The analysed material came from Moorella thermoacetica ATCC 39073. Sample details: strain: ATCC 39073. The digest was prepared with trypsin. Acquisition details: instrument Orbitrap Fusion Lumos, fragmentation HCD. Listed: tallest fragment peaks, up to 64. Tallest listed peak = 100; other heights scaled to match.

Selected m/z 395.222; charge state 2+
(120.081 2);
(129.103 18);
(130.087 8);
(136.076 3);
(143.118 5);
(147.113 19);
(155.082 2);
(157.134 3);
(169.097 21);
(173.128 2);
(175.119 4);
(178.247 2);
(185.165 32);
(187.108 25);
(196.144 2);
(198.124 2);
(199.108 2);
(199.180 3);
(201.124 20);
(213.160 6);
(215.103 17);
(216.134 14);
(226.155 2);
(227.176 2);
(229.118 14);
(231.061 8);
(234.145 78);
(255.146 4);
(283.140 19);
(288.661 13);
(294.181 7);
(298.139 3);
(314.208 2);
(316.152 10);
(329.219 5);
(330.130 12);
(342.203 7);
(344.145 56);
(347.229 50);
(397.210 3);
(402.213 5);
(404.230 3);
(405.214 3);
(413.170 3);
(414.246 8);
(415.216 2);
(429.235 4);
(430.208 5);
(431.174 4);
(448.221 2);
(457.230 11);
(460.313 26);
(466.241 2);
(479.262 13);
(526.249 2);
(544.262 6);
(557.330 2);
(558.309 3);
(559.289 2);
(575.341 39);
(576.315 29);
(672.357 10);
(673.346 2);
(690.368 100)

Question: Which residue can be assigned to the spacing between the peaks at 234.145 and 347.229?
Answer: Delta = 113.084; match: leucine or isoleucine (L/I) (residue mass 113.084).

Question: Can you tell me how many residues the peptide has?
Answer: 7 residues long.

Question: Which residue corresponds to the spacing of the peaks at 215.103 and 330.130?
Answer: Peak-to-peak difference 115.027; matches aspartate (D), residue mass 115.027.

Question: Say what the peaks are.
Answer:
147.113	y1+
234.145	y2+
347.229	y3+
460.313	y4+
575.341	y5+
690.368	y6+
215.103	b2+
330.130	b3+
129.103	y1-H2O+
130.087	y1-NH3+
216.134	y2-H2O+
329.219	y3-H2O+
557.330	y5-H2O+
558.309	y5-NH3+
672.357	y6-H2O+
673.346	y6-NH3+
187.108	a2+
173.128	int LS-CO
199.180	int IL-CO
201.124	int LS
227.176	int IL
229.118	int DI
231.061	int DD
314.208	int ILS
342.203	int DIL
344.145	int DDI
429.235	int DILS
457.230	int DDIL

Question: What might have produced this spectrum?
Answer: VDDILSK
Certainty: near certain

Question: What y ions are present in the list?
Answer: y1, y2, y3, y4, y5 and y6.

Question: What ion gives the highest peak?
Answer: For m/z 690.368, the assignment is y6+: the last 6 residues (DDILSK), charge 1+.